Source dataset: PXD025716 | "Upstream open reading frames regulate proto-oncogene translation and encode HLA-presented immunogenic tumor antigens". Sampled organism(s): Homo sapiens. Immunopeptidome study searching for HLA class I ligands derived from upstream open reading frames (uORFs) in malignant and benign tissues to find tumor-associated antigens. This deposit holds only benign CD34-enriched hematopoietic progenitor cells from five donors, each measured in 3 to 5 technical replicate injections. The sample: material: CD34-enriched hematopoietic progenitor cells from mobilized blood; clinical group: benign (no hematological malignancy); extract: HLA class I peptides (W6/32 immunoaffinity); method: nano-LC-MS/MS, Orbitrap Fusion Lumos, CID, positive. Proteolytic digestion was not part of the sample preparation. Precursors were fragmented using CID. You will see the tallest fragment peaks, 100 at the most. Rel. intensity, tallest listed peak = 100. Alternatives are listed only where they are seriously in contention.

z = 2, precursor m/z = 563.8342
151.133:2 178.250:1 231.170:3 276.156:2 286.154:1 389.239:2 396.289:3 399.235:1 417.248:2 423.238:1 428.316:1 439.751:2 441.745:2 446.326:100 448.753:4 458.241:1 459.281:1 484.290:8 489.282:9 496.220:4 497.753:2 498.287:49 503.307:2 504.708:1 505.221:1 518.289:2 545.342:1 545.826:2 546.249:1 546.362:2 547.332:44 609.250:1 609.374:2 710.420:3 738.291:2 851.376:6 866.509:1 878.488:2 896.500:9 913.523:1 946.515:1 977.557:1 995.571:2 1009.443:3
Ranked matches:
- ERLPLTWVL	0.99
Modifications: none
Calculated monoisotopic mass: 1125.6546 Da
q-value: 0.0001
From protein: Transformation/transcription domain-associated protein (TRRAP, Q9Y4A5)
Position in protein: 1169-1177
Identified fragments: 231.17 -> y2; 286.15 -> b2; 399.24 -> b3; 417.25 -> y3; 439.75 -> b7-18^2+; 448.75 -> b7^2+; 489.28 -> b8-18^2+; 498.29 -> b8^2+; 609.37 -> b5; 710.42 -> b6; 878.49 -> b7-18; 896.50 -> b7; 977.56 -> b8-18; 995.57 -> b8